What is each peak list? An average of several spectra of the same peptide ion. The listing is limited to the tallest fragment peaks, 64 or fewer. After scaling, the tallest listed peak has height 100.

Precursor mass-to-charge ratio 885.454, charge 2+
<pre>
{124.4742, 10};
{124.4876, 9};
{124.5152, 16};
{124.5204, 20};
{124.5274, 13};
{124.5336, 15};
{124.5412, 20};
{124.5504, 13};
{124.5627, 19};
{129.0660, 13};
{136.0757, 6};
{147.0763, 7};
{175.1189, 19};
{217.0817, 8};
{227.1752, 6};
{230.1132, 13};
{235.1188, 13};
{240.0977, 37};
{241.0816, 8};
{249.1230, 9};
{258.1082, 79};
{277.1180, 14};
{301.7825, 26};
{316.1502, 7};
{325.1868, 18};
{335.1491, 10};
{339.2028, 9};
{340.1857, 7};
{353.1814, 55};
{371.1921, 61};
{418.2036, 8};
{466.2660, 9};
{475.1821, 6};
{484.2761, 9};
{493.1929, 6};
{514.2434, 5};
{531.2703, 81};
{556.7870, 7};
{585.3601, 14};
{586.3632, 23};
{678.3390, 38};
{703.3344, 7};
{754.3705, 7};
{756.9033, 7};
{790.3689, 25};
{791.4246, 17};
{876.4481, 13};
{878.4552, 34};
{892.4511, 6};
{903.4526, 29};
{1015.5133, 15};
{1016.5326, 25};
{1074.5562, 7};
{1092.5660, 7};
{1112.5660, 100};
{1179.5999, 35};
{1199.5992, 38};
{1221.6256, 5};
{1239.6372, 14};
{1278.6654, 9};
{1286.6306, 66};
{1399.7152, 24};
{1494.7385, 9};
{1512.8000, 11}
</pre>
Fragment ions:
175.1189 → y1+
335.1491 → y2+
531.2703 → y4+
678.3390 → y5+
791.4246 → y6+
878.4552 → y7+
1015.5133 → y8+
1112.5660 → y9+
556.7870 → y9++
1199.5992 → y10+
1286.6306 → y11+
1399.7152 → y12+
1512.8000 → y13+
756.9033 → y13++
258.1082 → b2+
371.1921 → b3+
484.2761 → b4+
892.4511 → b8+
1092.5660 → b10+
1239.6372 → b11+
514.2434 → y4-NH3+
240.0977 → b2-H2O+
241.0816 → b2-NH3+
353.1814 → b3-H2O+
466.2660 → b4-H2O+
1074.5562 → b10-H2O+
1221.6256 → b11-H2O+
230.1132 → a2+
876.4481 → prec-H2O++
227.1752 → int LL
235.1188 → int PH
Leading candidate: EQLLSSPHSLFPVC[Carbamidomethyl]R
Reliability: 99%
Next best: none in contention
Theoretical neutral mass: 1768.8930 Da
Share of listed intensity explained: 64%
Cleavages seen: 12 of 14
Stretches of unproven order: E1-Q2, P12-V13

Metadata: The biological material was derived from Escherichia coli. Precursor fragmentation: HCD.